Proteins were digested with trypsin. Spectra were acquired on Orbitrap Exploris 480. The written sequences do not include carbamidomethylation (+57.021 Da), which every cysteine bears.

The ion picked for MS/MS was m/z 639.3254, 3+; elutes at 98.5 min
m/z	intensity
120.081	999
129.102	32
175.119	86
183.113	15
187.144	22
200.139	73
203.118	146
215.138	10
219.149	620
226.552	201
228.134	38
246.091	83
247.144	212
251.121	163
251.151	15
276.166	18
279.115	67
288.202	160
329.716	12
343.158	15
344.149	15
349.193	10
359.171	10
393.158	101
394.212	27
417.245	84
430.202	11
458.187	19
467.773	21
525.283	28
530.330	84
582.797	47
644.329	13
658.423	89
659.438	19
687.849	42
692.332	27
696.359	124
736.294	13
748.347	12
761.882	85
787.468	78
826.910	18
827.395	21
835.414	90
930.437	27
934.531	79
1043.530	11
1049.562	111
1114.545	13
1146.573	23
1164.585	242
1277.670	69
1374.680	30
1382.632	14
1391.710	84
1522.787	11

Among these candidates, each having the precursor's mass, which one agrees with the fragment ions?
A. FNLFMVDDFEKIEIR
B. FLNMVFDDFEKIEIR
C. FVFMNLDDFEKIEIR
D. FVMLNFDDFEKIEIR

Best fit: C
Number of matched b and y ions: 13 for A, 13 for B, 20 for C and 15 for D.

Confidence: 0.99
Assignments:
120.081 → imm F
175.119 → y1
200.139 → internal NL-CO
219.149 → a2
228.134 → internal NL
246.091 → internal MN
247.144 → b2
251.121 → internal FM-CO
279.115 → internal FM
288.202 → y2
329.716 → y5++
343.158 → internal NLD
359.171 → internal MNL
393.158 → internal FMN
394.212 → b3
417.245 → y3
458.187 → internal NLDD
467.773 → y7++
525.283 → y8++
530.330 → y4
582.797 → y9++
658.423 → y5
687.849 → y11-NH3++
696.359 → y11++
761.882 → y12++
787.468 → y6
826.910 → y13-NH3++
835.414 → y13++
934.531 → y7
1049.562 → y8
1146.573 → y9-H2O
1164.585 → y9
1277.670 → y10
1374.680 → y11-NH3
1391.710 → y11